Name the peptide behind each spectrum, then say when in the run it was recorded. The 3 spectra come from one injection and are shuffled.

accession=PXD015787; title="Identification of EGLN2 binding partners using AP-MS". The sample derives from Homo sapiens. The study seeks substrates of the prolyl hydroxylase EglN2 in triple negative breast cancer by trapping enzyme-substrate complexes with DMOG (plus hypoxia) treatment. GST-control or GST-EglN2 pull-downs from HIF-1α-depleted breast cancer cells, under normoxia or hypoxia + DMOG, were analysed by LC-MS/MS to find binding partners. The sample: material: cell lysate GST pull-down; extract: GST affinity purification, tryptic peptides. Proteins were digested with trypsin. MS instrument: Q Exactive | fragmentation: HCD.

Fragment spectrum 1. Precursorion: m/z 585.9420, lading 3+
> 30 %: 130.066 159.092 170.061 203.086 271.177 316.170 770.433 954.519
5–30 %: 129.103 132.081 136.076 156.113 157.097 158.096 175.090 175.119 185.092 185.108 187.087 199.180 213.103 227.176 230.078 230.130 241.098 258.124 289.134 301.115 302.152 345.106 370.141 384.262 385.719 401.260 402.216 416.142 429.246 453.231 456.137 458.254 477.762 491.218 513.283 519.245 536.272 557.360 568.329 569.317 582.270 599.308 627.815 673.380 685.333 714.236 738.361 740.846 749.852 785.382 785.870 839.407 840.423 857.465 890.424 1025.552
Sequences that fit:
- WAEDGGDAPSPSKRPW (0.99)
Assignments:
y2 +PW: 302.152
y3 +R: 458.254
y5 +SK: 673.380
y6 +P: 770.433
y6^2: 385.719
y7 +S: 857.465
y8 +P: 954.519
y8^2: 477.762
y9 +A: 1025.552
y9^2: 513.283
y11^2 +GD: 599.308
y12^2 +G: 627.815
y13^2 +D: 685.333
y14^2 +E: 749.852
y15^2 +A: 785.382
b2 +WA: 258.124
y1-H2O: 187.087
y4-NH3: 569.317
y14-H2O^2: 740.846
a2: 230.130
internal-PS-CO: 157.097
internal-PS: 185.092
internal-DGG: 230.078
internal-GGDA: 301.115
internal-DGGD: 345.106
imm W: 159.092
RT: 20.7 min

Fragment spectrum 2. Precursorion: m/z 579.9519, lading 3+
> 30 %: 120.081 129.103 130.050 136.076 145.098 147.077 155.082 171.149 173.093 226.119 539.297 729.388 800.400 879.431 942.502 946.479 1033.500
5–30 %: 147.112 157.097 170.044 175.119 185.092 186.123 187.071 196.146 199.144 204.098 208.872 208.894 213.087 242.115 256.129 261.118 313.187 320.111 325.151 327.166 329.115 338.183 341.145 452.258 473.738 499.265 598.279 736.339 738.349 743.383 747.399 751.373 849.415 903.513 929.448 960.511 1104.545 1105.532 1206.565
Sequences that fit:
- ATATSTTASPLRDGFGGQ (0.99)
Assignments:
y1 +Q: 147.077
y2 +G: 204.098
y3 +G: 261.118
y7: 736.339
y8 +L: 849.415
y9 +P: 946.479
y9^2: 473.738
y10 +S: 1033.500
y11 +A: 1104.545
b2 +AT: 173.093
y1-NH3: 130.050
y2-NH3: 187.071
y9-NH3: 929.448
b2-H2O: 155.082
b3-H2O: 226.119
b4-H2O: 327.166
a2: 145.098
internal-SP-CO: 157.097
internal-SP: 185.092
internal-ASP: 256.129
internal-PLRDG: 539.297
imm F: 120.081
RT: 22.0 min

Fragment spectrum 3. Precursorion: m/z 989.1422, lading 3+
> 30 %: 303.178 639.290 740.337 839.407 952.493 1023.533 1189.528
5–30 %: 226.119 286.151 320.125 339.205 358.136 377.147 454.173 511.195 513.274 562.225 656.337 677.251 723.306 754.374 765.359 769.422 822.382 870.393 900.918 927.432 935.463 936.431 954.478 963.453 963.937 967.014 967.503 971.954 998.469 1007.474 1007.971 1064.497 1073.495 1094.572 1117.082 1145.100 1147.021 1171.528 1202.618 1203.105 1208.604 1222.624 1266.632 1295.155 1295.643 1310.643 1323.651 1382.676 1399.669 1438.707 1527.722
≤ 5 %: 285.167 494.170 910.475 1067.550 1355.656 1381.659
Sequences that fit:
- DGFGGQDGGELRPLQSEGAAALVTKGC(triox)QR (0.90)
Assignments:
y2 +QR: 303.178
y3 +C(triox): 454.173
y4 +G: 511.195
y5 +K: 639.290
y6 +T: 740.337
y7 +V: 839.407
y8 +L: 952.493
y9 +A: 1023.533
y10 +A: 1094.572
y12 +GA: 1222.624
y14 +SE: 1438.707
y18^2: 967.014
y22^2: 1145.100
y23^2 +D: 1202.618
y24^2 +Q: 1266.632
y25^2 +G: 1295.155
y26^2 +G: 1323.651
b3 +DGF: 320.125
b4 +G: 377.147
b6 +GQ: 562.225
b7 +D: 677.251
b12: 1189.528
b14 +PL: 1399.669
b15 +Q: 1527.722
b18^2 +SEG: 900.918
b19^2 +A: 936.431
b20^2 +A: 971.954
b21^2 +A: 1007.474
y2-H2O: 285.167
y2-NH3: 286.151
y4-NH3: 494.170
y6-NH3: 723.306
y7-NH3: 822.382
y8-NH3: 935.463
b12-H2O: 1171.528
b14-H2O: 1381.659
b19-H2O^2: 927.432
b21-H2O^2: 998.469
internal-PLQ: 339.205
internal-GGQD: 358.136
b21^2 M+1: 1007.971
RT: 31.3 min